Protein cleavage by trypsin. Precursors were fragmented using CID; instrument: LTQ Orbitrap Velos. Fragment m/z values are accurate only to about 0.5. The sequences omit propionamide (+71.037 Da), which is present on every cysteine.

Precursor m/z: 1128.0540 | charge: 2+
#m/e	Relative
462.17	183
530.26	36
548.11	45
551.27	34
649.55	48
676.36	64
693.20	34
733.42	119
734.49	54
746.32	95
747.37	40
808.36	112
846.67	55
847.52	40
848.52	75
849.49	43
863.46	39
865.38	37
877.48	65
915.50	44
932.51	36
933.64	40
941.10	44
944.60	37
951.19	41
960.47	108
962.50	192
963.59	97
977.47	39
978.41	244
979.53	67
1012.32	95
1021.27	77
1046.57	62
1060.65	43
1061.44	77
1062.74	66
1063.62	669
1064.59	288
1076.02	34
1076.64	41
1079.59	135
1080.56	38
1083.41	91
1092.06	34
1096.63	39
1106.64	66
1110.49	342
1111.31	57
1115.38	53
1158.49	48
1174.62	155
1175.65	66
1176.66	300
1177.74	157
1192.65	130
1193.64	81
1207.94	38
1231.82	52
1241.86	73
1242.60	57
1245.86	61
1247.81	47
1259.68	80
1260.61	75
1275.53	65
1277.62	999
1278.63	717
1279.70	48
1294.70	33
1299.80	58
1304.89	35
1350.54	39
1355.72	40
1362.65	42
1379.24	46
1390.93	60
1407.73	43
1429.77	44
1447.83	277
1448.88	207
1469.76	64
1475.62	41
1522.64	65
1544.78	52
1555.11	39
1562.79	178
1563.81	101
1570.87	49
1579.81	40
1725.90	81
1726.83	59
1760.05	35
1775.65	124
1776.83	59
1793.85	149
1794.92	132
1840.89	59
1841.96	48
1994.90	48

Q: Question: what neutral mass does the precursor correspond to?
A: Neutral mass: 2254.093 Da; formula: (m/z − 1.00728) × 2.

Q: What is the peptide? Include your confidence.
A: VDSLDYDGITLTNDGTISLSR [very strong]

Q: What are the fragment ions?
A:
462.17	y4
676.36	y6
733.42	y7
848.52	y8
962.50	y9
1063.62	y10
1176.66	y11
1277.62	y12
1447.83	y14
1562.79	y15
1725.90	y16
863.46	y16++
1840.89	y17
977.47	y18++
530.26	b5
693.20	b6
808.36	b7
865.38	b8
978.41	b9
1079.59	b10
1192.65	b11
1407.73	b13
1522.64	b14
1579.81	b15
1793.85	b17
1046.57	y10-NH3
1259.68	y12-H2O
1429.77	y14-H2O
1544.78	y15-H2O
960.47	b9-H2O
1061.44	b10-H2O
1174.62	b11-H2O
1275.53	b12-H2O
734.49	y7 M+1
849.49	y8 M+1
963.59	y9 M+1
979.53	b9 M+1
1064.59	y10 M+1
1080.56	b10 M+1
1175.65	b11-H2O M+1
1177.74	y11 M+1
1193.64	b11 M+1
1278.63	y12 M+1
1448.88	y14 M+1
1563.81	y15 M+1
1726.83	y16 M+1
1794.92	b17 M+1
1841.96	y17 M+1

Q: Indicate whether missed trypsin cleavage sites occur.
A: It has none.

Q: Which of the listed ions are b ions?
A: b5, b6, b7, b8, b9, b10, b11, b13, b14, b15 and b17.

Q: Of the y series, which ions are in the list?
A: y4, y6, y7, y8, y9, y10, y11, y12, y14, y15, y16, y17 and y18.